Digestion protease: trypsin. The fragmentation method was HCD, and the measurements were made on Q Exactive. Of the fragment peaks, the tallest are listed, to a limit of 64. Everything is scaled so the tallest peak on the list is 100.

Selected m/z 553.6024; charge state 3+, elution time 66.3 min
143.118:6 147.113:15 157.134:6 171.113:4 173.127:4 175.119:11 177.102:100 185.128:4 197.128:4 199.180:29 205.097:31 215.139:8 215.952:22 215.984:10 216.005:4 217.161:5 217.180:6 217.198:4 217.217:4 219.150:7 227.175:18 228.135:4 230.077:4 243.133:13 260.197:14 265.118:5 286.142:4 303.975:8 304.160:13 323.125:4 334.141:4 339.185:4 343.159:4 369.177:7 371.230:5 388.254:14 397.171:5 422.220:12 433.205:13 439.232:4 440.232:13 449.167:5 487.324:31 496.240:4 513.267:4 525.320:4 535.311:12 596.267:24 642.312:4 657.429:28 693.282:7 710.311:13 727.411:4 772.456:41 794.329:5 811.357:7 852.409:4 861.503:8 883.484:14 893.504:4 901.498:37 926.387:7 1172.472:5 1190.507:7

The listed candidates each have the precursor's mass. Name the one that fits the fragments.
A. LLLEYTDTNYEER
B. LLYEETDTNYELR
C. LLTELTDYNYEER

Option A. Totals of matched b and y ions: 9 for A, 2 for B and 6 for C.

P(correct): 0.99
Fragment assignments:
175.12: y1
304.16: y2
433.21: y3
596.27: y4
710.31: y5
811.36: y6
926.39: y7
1190.51: y9
227.18: b2
693.28: y5-NH3
794.33: y6-NH3
397.17: y6-H2O(2+)
1172.47: y9-H2O
199.18: a2
Likely co-fragmented peptide: GFEDGIVQLK, charge 2, m/z 553.30; its peaks: y1 147.11, b2 205.10, y2 260.20, b3 334.14, y3 388.25, b4 449.17, y4 487.32, y6 657.43, y7 772.46, y8 901.50